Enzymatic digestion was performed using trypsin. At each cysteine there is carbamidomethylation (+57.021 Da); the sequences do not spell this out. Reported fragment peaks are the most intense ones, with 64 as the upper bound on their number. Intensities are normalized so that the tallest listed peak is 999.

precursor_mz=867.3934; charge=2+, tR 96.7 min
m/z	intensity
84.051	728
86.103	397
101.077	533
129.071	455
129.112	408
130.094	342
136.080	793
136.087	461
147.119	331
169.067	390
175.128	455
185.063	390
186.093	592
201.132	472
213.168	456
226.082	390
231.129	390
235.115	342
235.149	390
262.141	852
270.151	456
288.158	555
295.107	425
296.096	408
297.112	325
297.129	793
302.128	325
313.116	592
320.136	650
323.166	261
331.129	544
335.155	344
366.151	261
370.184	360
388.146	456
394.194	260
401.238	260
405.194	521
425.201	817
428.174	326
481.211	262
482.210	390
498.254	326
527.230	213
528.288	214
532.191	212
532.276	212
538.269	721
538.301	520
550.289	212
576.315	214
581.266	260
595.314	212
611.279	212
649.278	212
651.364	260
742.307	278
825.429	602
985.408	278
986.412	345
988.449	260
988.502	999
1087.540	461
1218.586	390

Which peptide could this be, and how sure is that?
#1 DSQGQMVYSSILYDK: 99%

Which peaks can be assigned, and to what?
988.502: y8
262.141: y2
425.201: y3
825.429: y7
313.116: b3-H2O
288.158: int(SSI)
331.129: b3
538.301: y4
1087.540: y9
388.146: b4
1218.586: y10
147.119: y1
481.211: int(MVYS)
401.238: int(SSIL)
651.364: y5

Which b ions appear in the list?
b3 and b4.

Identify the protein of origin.
Toxin (F7218_05675, A0A7K1P1H8, Helicobacter pylori), residues 2754 to 2768 (other genes whose proteins hold it: 1).